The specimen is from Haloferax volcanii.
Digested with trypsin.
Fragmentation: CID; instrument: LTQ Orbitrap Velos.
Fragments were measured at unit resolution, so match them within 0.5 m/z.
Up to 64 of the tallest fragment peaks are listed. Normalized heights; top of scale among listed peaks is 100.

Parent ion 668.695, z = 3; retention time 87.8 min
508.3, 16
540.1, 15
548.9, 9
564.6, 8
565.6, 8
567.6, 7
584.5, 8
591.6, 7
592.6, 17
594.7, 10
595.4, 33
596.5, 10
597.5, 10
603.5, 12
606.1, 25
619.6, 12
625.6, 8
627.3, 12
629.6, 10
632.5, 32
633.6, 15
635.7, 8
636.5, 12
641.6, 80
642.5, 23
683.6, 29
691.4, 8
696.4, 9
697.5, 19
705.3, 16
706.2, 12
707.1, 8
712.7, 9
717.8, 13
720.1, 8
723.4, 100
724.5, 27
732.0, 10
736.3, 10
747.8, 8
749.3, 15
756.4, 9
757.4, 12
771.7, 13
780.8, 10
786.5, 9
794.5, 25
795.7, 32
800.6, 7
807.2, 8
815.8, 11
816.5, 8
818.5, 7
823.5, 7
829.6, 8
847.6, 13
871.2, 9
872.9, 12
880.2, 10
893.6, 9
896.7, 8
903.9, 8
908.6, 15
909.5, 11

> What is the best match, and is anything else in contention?
TPLRPLSMSLNAGASYVAR
Probability correct: 0.99

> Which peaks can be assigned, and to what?
ion	m/z
y7	723.4
b12^2+	641.6
y5	595.4
b12-H2O^2+	632.5
y7 isotope	724.5
b11^2+	606.1
y8	794.5
y4	508.3
y9	908.6
y9 isotope	909.5
y5 isotope	596.5
b17^2+	880.2
b10^2+	548.9
b8	896.7

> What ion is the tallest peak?
The annotation at m/z 723.4 is y7, which stands for the last 7 residues (GASYVAR), charge 1+.

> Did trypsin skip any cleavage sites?
Count: 0.

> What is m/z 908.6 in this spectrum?
The ion at m/z 908.6 is y9, corresponding to the last 9 residues (NAGASYVAR), charge 1+.